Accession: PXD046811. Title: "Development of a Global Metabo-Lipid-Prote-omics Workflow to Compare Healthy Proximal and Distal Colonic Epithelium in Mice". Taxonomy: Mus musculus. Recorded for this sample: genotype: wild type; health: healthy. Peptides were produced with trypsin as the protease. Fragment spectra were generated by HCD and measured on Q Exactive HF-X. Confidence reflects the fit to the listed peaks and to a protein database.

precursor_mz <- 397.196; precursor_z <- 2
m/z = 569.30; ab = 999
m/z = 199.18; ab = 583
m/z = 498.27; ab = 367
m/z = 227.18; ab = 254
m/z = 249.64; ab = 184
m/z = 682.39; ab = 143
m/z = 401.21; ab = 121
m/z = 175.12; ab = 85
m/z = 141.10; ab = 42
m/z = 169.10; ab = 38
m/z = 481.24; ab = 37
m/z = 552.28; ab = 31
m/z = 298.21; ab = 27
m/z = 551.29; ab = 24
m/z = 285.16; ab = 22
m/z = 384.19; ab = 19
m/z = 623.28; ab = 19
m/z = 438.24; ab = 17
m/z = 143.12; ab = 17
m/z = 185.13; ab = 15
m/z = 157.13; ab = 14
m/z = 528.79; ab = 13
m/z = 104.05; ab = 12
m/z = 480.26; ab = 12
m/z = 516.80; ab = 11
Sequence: AVGDEFR [probable]
Modified residues: none | Calculated mass: 792.3766 Da | Cleavages seen: 2 of 6 | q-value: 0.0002 | Protein: GDP-fucose protein O-fucosyltransferase 2 (Pofut2, Q8VHI3) | Protein positions: 248-254 | Taxon: Mus musculus | Precursor neutral mass: 792.377 Da | Order not shown by the fragments: A1-V2, G3-F6
Identified fragments: 143.12 a2, 175.12 y1, 623.28 y5